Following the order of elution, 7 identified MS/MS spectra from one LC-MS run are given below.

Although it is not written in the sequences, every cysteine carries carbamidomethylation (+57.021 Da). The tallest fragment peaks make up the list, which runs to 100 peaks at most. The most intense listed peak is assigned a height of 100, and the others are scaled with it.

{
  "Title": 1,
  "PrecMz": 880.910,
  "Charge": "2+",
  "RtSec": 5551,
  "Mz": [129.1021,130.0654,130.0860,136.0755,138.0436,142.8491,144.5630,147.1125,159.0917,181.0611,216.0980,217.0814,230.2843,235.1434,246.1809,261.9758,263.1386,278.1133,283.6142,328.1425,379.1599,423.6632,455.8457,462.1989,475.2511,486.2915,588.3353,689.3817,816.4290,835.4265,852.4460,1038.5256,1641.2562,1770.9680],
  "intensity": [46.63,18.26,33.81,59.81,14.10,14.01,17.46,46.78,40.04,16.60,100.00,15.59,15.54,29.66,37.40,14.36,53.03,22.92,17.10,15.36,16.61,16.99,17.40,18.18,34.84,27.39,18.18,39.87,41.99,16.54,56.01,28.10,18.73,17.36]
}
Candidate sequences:
- SQYTDQWYTLNDVK, confident
Species: Dicentrarchus labrax
Peak identities:
129.1021: y1-H2O
130.0860: y1-NH3
136.0755: imm(Y)
147.1125: y1
159.0917: imm(W)
216.0980: b2
217.0814: internal TD
246.1809: y2
379.1599: b3
462.1989: b4-H2O
475.2511: y4
588.3353: y5
689.3817: y6
835.4265: y7-NH3
852.4460: y7
1038.5256: y8

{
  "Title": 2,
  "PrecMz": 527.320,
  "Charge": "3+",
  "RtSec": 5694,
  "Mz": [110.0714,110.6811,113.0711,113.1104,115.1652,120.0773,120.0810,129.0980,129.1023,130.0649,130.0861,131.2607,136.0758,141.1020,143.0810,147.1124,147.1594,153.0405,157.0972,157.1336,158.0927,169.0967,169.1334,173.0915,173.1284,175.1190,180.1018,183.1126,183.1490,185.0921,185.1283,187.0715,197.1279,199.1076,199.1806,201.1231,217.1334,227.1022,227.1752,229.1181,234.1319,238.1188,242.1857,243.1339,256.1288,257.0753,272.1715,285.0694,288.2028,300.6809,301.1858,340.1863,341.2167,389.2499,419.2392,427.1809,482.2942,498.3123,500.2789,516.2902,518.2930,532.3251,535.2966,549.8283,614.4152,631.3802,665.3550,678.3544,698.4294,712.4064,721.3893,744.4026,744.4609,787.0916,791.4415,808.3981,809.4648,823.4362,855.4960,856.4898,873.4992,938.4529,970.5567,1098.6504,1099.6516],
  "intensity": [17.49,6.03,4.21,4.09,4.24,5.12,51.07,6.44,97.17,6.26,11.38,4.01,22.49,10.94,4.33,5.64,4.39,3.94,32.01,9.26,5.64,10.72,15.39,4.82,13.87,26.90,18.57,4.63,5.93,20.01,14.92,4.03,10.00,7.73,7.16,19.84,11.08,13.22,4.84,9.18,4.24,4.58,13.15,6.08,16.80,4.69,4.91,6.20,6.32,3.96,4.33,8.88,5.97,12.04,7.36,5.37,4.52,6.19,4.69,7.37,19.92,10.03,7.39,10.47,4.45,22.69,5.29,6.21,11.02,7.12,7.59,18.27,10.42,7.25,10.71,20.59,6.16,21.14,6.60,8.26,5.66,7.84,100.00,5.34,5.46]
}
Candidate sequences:
- SPALLKPELLETIR, confident
Species: Dicentrarchus labrax
Peak identities:
157.0972: a2
158.0927: y1-NH3
175.1190: y1
185.0921: b2
238.1188: b3-H2O
256.1288: b3
288.2028: y2
340.1863: internal PEL
389.2499: y3
482.2942: b5
500.2789: y4-H2O
518.2930: y4
549.8283: y9++
631.3802: y5
698.4294: y12++
744.4609: y6
855.4960: y7-H2O
873.4992: y7
970.5567: y8
1098.6504: y9
1099.6516: y9 isotope

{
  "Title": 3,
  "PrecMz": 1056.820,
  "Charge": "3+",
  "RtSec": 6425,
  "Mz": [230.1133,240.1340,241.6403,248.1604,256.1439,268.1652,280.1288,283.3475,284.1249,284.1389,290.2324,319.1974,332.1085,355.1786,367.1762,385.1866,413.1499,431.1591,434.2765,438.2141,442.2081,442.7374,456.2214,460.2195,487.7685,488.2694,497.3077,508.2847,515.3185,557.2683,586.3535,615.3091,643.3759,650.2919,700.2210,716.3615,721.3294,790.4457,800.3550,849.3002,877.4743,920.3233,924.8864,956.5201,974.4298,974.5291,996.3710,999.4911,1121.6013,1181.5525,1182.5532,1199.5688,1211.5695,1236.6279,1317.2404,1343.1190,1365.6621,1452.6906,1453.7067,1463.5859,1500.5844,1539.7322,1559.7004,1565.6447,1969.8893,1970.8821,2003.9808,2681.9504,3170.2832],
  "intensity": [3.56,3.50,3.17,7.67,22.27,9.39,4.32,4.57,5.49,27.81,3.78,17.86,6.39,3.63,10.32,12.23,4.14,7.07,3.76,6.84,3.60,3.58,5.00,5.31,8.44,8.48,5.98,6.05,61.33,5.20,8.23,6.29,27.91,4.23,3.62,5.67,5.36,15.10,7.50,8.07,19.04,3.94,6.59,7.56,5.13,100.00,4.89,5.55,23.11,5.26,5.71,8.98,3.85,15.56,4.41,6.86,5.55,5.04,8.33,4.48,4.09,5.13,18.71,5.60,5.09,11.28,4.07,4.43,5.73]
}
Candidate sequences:
- EAPWTTANEKAPDMSSSEDFPSFGAPVATK, confident
Species: Dicentrarchus labrax
Peak identities:
248.1604: y2
256.1439: internal PW-CO
268.1652: internal APV
280.1288: b3-H2O
284.1249: internal APD
284.1389: internal PW
319.1974: y3
332.1085: internal SED
355.1786: internal APW
367.1762: internal PWT-H2O
385.1866: internal PWT
431.1591: internal PDMS
456.2214: internal APWT
460.2195: internal WTTA
487.7685: y10++
488.2694: y10++ isotope
497.3077: y5-H2O
515.3185: y5
557.2683: internal PWTTA
586.3535: y6
643.3759: y7
790.4457: y8
877.4743: y9
956.5201: y10-H2O
974.5291: y10
1121.6013: y11
1181.5525: b11-H2O
1182.5532: b11-H2O isotope
1199.5688: b11
1236.6279: y12
1343.1190: y26++
1365.6621: y13
1452.6906: y14
1539.7322: y15
1969.8893: y19
1970.8821: y19 isotope

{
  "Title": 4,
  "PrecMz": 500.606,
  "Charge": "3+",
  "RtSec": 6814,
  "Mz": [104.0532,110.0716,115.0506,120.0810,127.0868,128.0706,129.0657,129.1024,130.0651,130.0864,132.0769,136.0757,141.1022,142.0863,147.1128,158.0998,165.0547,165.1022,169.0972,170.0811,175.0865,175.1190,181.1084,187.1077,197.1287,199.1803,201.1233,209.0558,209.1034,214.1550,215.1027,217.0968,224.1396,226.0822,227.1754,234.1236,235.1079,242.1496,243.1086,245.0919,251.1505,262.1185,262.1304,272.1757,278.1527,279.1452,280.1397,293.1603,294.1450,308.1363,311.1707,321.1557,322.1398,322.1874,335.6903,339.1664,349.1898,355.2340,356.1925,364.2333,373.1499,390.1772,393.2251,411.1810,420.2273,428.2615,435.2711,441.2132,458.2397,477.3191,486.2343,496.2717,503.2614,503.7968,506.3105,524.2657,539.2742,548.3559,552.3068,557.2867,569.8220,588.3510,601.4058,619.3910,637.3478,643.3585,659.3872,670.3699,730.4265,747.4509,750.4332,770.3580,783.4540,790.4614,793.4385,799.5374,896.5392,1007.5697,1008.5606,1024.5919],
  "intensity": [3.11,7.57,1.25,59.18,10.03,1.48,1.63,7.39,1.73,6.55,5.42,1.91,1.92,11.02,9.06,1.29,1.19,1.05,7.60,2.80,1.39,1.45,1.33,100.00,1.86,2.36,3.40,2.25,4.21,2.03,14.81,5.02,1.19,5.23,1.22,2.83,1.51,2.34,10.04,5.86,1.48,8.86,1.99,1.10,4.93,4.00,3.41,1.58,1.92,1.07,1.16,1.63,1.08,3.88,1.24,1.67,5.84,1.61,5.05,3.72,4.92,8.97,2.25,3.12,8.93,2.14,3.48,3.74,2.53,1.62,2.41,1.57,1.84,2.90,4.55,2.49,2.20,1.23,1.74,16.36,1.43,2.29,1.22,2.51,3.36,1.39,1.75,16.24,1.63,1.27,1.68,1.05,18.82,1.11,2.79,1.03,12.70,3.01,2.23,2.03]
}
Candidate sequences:
- DVFNQLLIHAAMK, confident
Species: Dicentrarchus labrax
Peak identities:
104.0532: imm(M)
110.0716: imm(H)
120.0810: imm(F)
129.1024: y1-H2O
130.0864: y1-NH3
147.1128: y1
181.1084: internal HA-CO
187.1077: a2
199.1803: internal LL-CO
209.1034: internal HA
214.1550: internal QL-CO
215.1027: b2
227.1754: internal LL
234.1236: internal FN-CO
242.1496: internal QL
243.1086: internal NQ
251.1505: internal IH
262.1185: internal FN
278.1527: y2
279.1452: y5++
280.1397: internal HAA
322.1874: internal IHA
335.6903: y6++
349.1898: y3
355.2340: internal QLL
356.1925: internal NQL
364.2333: internal LIH
390.1772: internal FNQ
393.2251: internal IHAA
411.1810: internal HAAM
420.2273: y4
435.2711: internal LIHA
477.3191: internal LLIH
503.2614: internal FNQL
557.2867: y5
569.8220: y10++
643.3585: y11++
670.3699: y6
783.4540: y7
896.5392: y8
1007.5697: y9-NH3
1024.5919: y9

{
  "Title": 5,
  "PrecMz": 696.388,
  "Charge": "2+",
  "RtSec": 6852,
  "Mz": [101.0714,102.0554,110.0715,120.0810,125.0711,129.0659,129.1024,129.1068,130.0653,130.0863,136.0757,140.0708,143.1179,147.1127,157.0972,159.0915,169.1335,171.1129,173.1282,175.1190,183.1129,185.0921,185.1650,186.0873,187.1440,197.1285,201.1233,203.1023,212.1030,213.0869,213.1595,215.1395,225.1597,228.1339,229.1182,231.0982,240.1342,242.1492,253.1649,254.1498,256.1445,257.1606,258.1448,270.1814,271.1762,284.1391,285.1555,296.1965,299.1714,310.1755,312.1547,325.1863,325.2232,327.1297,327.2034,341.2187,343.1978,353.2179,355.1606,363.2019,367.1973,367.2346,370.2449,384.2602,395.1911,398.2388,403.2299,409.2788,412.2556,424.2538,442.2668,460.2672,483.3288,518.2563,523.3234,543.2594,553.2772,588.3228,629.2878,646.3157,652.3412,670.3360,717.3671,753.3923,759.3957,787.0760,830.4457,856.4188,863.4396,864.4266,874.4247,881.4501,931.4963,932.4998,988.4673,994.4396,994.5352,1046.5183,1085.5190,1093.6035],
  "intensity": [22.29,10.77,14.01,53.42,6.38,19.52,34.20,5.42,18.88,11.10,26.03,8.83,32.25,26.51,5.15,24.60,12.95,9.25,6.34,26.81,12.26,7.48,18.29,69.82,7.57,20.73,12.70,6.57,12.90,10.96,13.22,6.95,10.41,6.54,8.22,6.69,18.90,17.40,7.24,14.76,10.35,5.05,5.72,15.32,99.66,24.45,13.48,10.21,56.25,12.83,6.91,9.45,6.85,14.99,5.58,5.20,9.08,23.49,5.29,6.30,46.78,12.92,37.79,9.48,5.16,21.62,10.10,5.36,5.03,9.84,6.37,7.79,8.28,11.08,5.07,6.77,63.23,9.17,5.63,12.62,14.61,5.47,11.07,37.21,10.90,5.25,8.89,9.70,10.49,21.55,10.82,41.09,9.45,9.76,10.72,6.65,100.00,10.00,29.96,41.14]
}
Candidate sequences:
- GAGLVLQTVWGYK, confident
Peak identities:
101.0714: a2
129.0659: b2
129.1024: y1-H2O
130.0863: y1-NH3
136.0757: imm(Y)
147.1127: y1
159.0915: imm(W)
186.0873: b3
242.1492: internal AGL
270.1814: internal GLV
271.1762: a4
299.1714: b4
310.1755: y2
325.1863: internal LQT-H2O
341.2187: internal VLQ
343.1978: internal LQT
367.1973: y3
370.2449: a5
398.2388: b5
442.2668: internal VLQT
553.2772: y4
652.3412: y5
753.3923: y6
863.4396: y7-H2O
864.4266: y7-NH3
881.4501: y7
994.5352: y8
1093.6035: y9
Apparently also in the isolation window: EKDTVPWFPNDIQDLDR (3+), giving y1 175.1190, b2 258.1448, y3 403.2299, y4 518.2563, y5 646.3157, b6 670.3360, y6 759.3957, b7 856.4188, y7 874.4247, y8 988.4673, y9 1085.5190

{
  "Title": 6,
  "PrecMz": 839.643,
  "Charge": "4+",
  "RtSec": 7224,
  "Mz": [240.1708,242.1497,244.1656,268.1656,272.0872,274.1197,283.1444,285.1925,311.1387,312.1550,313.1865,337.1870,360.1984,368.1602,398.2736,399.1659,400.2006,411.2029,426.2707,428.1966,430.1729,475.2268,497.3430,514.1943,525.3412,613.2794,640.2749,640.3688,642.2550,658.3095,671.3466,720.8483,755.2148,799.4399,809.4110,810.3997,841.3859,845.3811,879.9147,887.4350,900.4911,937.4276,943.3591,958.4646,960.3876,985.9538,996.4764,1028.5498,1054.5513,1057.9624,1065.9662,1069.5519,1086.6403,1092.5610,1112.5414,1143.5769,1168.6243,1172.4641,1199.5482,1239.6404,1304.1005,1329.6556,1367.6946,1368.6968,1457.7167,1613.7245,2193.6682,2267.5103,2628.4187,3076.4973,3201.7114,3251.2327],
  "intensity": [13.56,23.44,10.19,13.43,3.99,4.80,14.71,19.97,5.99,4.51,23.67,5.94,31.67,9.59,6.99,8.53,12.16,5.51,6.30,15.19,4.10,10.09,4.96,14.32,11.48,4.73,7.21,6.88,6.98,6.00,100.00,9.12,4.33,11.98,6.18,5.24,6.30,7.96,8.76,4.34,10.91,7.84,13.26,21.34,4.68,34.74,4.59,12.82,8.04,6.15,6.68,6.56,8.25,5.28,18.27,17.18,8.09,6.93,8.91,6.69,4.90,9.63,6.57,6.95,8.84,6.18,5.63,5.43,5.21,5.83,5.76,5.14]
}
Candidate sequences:
- ALGALVDSCAPGLCPDWDQWDQTKPVDNAR, confident
Peak identities:
242.1497: b3
268.1656: internal PGL
274.1197: internal LC
285.1925: a4
312.1550: internal PVD
313.1865: b4
360.1984: y3
398.2736: a5
399.1659: internal PDW
426.2707: b5
428.1966: internal PGLC
430.1729: internal WDQ
475.2268: y4
497.3430: a6
514.1943: internal PDWD
525.3412: b6
640.2749: internal PGLCPD
640.3688: b7
642.2550: internal PDWDQ
671.3466: y6
720.8483: y12-NH3++
799.4399: y7
879.9147: y14++
887.4350: b9
900.4911: y8
937.4276: y15++
958.4646: b10
985.9538: y16++
1028.5498: y9
1065.9662: y17++
1112.5414: b12
1143.5769: y10
1199.5482: y20++
1329.6556: y11
1457.7167: y12

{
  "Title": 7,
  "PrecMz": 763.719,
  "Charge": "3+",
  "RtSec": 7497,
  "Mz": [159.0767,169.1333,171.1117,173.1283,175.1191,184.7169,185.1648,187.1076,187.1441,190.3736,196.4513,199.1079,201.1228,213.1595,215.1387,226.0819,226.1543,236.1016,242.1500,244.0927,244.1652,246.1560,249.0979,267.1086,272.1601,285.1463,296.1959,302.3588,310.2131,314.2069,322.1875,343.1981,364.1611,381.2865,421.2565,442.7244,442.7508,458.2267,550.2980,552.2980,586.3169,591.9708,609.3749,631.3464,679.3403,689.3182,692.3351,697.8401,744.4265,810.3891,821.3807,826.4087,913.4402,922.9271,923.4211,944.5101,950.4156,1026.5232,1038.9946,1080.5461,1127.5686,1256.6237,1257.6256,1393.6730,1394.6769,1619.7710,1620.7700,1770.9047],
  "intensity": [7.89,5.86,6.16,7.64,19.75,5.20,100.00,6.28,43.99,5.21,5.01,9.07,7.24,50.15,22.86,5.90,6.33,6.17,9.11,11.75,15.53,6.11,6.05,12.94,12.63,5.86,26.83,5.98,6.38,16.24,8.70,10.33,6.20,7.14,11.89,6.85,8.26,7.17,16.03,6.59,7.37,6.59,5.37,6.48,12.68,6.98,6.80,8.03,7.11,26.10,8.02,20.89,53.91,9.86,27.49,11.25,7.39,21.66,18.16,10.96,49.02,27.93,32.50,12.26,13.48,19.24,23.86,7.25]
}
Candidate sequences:
- VLTIQDPEHETLSFEEVFR, confident
Species: Dicentrarchus labrax
Peak identities:
173.1283: internal LS-CO
175.1191: y1
185.1648: a2
187.1441: internal LT-CO
201.1228: internal LS
213.1595: b2
215.1387: internal LT
242.1500: internal IQ
244.0927: internal QD
249.0979: internal EH-H2O
267.1086: internal EH
296.1959: b3-H2O
314.2069: b3
322.1875: y2
343.1981: internal TIQ
364.1611: internal PEH
421.2565: y3
458.2267: internal TIQD
550.2980: y4
679.3403: y5
810.3891: y13++
826.4087: y6
913.4402: y7
922.9271: y15-H2O++
923.4211: y15-NH3++
1026.5232: y8
1038.9946: y17++
1127.5686: y9
1256.6237: y10
1257.6256: y10 isotope
1393.6730: y11
1394.6769: y11 isotope
1619.7710: y13
1620.7700: y13 isotope

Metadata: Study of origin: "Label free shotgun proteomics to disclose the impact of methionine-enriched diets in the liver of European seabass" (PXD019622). The sample material stems from Dicentrarchus labrax. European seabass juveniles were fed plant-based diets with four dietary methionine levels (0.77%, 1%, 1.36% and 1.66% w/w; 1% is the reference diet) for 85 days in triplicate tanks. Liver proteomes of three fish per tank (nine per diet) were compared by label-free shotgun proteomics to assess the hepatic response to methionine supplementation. Recorded for this sample: material: liver; time: 85 days of feeding. Cleavage enzyme: trypsin. The measurements were made on Q Exactive.